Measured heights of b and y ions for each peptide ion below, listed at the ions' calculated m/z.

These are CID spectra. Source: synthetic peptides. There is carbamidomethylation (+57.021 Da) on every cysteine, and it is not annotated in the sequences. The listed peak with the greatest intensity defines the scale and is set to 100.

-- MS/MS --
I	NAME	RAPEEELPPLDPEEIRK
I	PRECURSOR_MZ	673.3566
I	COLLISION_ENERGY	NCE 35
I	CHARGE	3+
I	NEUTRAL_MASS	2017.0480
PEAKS
208.653  0.9 (y3(2+))
227.624  0.6 (b4(2+))
228.146  1.4 (b2)
273.174  0.9 (y4(2+))
292.145  0.3 (b5(2+))
303.214  2.1 (y2)
325.198  1.0 (b3)
337.695  0.3 (y5(2+))
356.667  3.1 (b6(2+))
386.222  32.7 (y6(2+))
413.209  7.4 (b7(2+))
416.298  4.5 (y3)
443.735  2.8 (y7(2+))
454.241  1.9 (b4)
510.261  1.2 (b9(2+))
545.341  8.0 (y4)
566.803  5.7 (b10(2+))
583.283  4.3 (b5)
597.330  100.0 (y10(2+))
624.317  4.6 (b11(2+))
712.326  16.2 (b6)
718.393  0.7 (y12(2+))
737.365  0.4 (b13(2+))
771.436  24.5 (y6)
801.886  1.2 (b14(2+))
825.410  77.8 (b7)
858.428  1.4 (b15(2+))
886.463  7.1 (y7)
895.962  2.9 (y15(2+))
922.463  1.9 (b8)
931.481  3.5 (y16(2+))
936.479  4.4 (b16(2+))
999.547  4.2 (y8)
1019.516  0.4 (b9)
1096.600  14.6 (y9)
1132.600  2.6 (b10)
1193.652  8.0 (y10)
1247.627  21.5 (b11)
1715.849  0.4 (b15)

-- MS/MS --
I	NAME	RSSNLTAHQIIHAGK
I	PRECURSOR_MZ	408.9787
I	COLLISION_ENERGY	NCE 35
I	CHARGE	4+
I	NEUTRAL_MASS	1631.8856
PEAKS
122.574  0.1 (b2(2+))
138.082  0.6 (y4(3+))
138.089  0.6 (y3(2+))
147.113  3.8 (y1)
166.090  1.1 (b3(2+))
204.134  5.3 (y2)
206.619  10.0 (y4(2+))
213.471  0.4 (y6(3+))
223.111  2.3 (b4(2+))
244.140  4.0 (b2)
256.157  0.5 (y7(3+))
263.161  2.2 (y5(2+))
275.171  19.5 (y3)
279.653  4.6 (b5(2+))
289.819  1.5 (b8(3+))
301.843  22.3 (y8(3+))
319.703  2.9 (y6(2+))
325.523  15.2 (y9(3+))
330.177  16.0 (b6(2+))
331.172  9.5 (b3)
332.505  3.0 (b9(3+))
359.205  27.5 (y10(3+))
365.696  2.6 (b7(2+))
370.200  1.0 (b10(3+))
383.732  6.0 (y7(2+))
396.900  25.4 (y11(3+))
407.895  0.1 (b11(3+))
412.230  8.0 (y4)
434.225  4.4 (b8(2+))
434.914  3.2 (y12(3+))
445.215  91.7 (b4)
452.262  77.9 (y8(2+))
453.581  18.1 (b12(3+))
463.925  3.3 (y13(3+))
477.260  7.0 (b13(3+))
487.780  98.4 (y9(2+))
492.935  3.6 (y14(3+))
498.254  18.6 (b9(2+))
525.314  17.7 (y5)
538.304  100.0 (y10(2+))
554.797  26.7 (b10(2+))
558.299  34.1 (b5)
594.846  17.4 (y11(2+))
611.339  10.1 (b11(2+))
638.398  7.4 (y6)
651.867  1.6 (y12(2+))
659.347  3.9 (b6)
679.868  1.0 (b12(2+))
695.383  0.7 (y13(2+))
715.387  0.3 (b13(2+))
730.384  4.7 (b7)
738.900  0.7 (y14(2+))
743.897  0.2 (b14(2+))
766.457  9.6 (y7)
867.443  0.5 (b8)
903.516  0.5 (y8)
974.553  0.1 (y9)
1108.586  0.1 (b10)

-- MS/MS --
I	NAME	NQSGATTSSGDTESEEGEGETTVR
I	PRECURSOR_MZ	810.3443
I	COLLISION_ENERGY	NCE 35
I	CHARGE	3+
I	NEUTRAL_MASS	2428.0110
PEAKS
243.109  8.6 (b2)
274.187  9.1 (y2)
303.166  0.6 (y5(2+))
330.141  3.3 (b3)
375.235  11.8 (y3)
387.162  3.6 (b4)
396.198  0.8 (y7(2+))
424.709  4.7 (y8(2+))
458.199  15.5 (b5)
476.283  43.2 (y4)
489.230  12.2 (y9(2+))
559.247  7.5 (b6)
605.325  16.1 (y5)
660.295  10.4 (b7)
662.347  100.0 (y6)
712.313  4.8 (y13(2+))
747.327  7.6 (b8)
769.826  7.7 (y14(2+))
791.389  33.6 (y7)
834.359  5.8 (b9)
841.853  12.4 (y16(2+))
848.411  79.7 (y8)
885.369  20.3 (y17(2+))
891.380  1.8 (b10)
935.893  7.8 (y18(2+))
977.453  77.9 (y9)
986.417  22.5 (y19(2+))
1006.407  5.9 (b11)
1093.962  90.3 (y22(2+))
1106.496  10.4 (y10)
1107.455  6.7 (b12)
1157.991  1.2 (y23(2+))
1193.528  16.1 (y11)
1236.497  11.6 (b13)
1322.571  2.3 (y12)
1323.530  3.7 (b14)
1423.618  1.9 (y13)
1452.572  3.9 (b15)
1581.615  1.5 (b16)
1638.636  0.3 (b17)
1767.679  0.9 (b18)
1769.731  0.8 (y17)
1870.778  0.5 (y18)

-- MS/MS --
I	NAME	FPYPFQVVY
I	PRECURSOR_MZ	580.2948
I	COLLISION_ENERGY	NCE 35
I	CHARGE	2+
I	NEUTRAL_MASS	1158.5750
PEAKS
182.081  25.5 (y1)
245.128  0.8 (b2)
281.150  10.8 (y2)
380.218  1.5 (y3)
408.192  2.0 (b3)
505.245  0.7 (b4)
508.277  1.9 (y4)
652.313  1.0 (b5)
655.345  0.4 (y5)
752.398  2.7 (y6)
780.372  4.7 (b6)
879.440  26.7 (b7)
915.461  1.6 (y7)
978.508  100.0 (b8)
1012.514  0.4 (y8)

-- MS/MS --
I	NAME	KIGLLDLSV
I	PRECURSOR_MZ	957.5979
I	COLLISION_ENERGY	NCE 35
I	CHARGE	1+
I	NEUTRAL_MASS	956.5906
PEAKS
299.208  0.6 (b3)
412.292  6.7 (b4)
433.229  2.2 (y4)
525.376  21.7 (b5)
546.313  1.2 (y5)
640.403  60.0 (b6)
659.397  4.1 (y6)
716.419  3.2 (y7)
753.487  74.9 (b7)
829.503  10.6 (y8)
840.519  100.0 (b8)

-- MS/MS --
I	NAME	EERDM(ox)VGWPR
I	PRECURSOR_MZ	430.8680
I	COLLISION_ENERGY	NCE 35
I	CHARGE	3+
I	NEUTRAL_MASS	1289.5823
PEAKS
175.119  8.3 (y1)
208.100  1.0 (b3(2+))
258.140  21.7 (y4(2+))
259.092  2.9 (b2)
272.172  39.4 (y2)
307.674  11.5 (y5(2+))
339.132  4.8 (b5(2+))
381.192  8.4 (y6(2+))
388.666  11.8 (b6(2+))
415.194  24.5 (b3)
417.177  13.0 (b7(2+))
458.251  56.5 (y3)
510.216  5.8 (b8(2+))
515.273  100.0 (y4)
530.221  5.1 (b4)
581.277  3.7 (y9(2+))
614.341  14.7 (y5)
677.256  2.4 (b5)
761.376  1.1 (y6)
776.324  1.1 (b6)
833.346  0.2 (b7)
1019.425  0.2 (b8)